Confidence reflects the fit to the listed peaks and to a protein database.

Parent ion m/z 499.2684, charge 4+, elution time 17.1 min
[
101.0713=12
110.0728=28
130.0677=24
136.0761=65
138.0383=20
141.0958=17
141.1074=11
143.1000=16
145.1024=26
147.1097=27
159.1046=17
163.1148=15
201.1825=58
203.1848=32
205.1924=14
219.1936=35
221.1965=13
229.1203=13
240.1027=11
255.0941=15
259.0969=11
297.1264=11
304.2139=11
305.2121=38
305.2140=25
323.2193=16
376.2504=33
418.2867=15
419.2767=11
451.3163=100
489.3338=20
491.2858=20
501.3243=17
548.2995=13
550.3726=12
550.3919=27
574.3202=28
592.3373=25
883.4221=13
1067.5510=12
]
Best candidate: [iTRAQ8plex]-WTYQQGSSAMVK[iTRAQ8plex] 90%
Elemental formula: C75[13C]14H140N22[15N]2O25S
Theoretical neutral mass: 1993.0553 Da
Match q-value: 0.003
Ions assigned:
* 101.0713 = imm. Q
* 136.0761 = imm. Y
* 305.2121 = cleaved tag
* 451.3163 = y1
* 491.2858 = b1
* 550.3919 = y2
* 574.3202 = b2-H2O
* 592.3373 = b2

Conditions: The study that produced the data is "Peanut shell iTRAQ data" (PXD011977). Sample species: Arachis hypogaea. Sample details: run type: fraction series; material: shell; extract: high-pH reversed-phase peptide fraction; itraq channels: mixed treatment conditions. Proteins were proteolysed with trypsin. MS/MS acquired on TripleTOF 5600.